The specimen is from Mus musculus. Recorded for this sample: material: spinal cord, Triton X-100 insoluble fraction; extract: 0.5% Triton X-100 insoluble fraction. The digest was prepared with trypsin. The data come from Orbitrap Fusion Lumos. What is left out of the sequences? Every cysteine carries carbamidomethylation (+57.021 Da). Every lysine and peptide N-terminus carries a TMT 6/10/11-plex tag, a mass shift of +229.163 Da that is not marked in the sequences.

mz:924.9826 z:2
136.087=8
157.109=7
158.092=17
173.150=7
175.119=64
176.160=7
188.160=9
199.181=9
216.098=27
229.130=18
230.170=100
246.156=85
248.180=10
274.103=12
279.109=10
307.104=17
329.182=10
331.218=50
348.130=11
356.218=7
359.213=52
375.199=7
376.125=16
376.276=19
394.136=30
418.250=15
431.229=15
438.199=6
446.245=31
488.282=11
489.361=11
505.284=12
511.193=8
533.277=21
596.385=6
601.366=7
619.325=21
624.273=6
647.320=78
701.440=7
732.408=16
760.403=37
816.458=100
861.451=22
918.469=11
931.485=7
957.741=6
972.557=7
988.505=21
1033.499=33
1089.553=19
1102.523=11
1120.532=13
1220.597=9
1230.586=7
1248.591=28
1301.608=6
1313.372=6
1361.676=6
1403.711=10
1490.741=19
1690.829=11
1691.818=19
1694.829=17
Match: ESSNLTGDSQILEAR
Assignment confidence: 99%
PTMs: only the fixed ones
Molecular formula: C73[13C]4H130N21[15N]O30
Monoisotopic mass: 1847.9428 Da
Mass error: +4.3 ppm
Cleavages seen: 14 of 14
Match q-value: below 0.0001
Taxon: Mus musculus
Neutral mass: 1847.951 Da
Stretches of unproven order: none
Annotation: 157.109 -> y1-H2O, 158.092 -> y1-NH3, 175.119 -> y1, 216.098 -> int SQ, 229.130 -> y2-NH3, 230.170 -> tag ion, 246.156 -> y2, 274.103 -> int TGD, 329.182 -> int NLT, 331.218 -> a1, 356.218 -> int ILE, 359.213 -> b1, 375.199 -> y3, 418.250 -> a2, 446.245 -> b2, 488.282 -> y4, 505.284 -> a3, 533.277 -> b3, 601.366 -> y5, 619.325 -> a4, 647.320 -> b4, 732.408 -> a5, 760.403 -> b5, 816.458 -> y7, 861.451 -> b6, 918.469 -> b7, 931.485 -> y8, 988.505 -> y9, 1033.499 -> b8, 1089.553 -> y10, 1102.523 -> b9-H2O, 1120.532 -> b9, 1220.597 -> a10, 1230.586 -> b10-H2O, 1248.591 -> b10, 1361.676 -> b11, 1403.711 -> y13, 1490.741 -> y14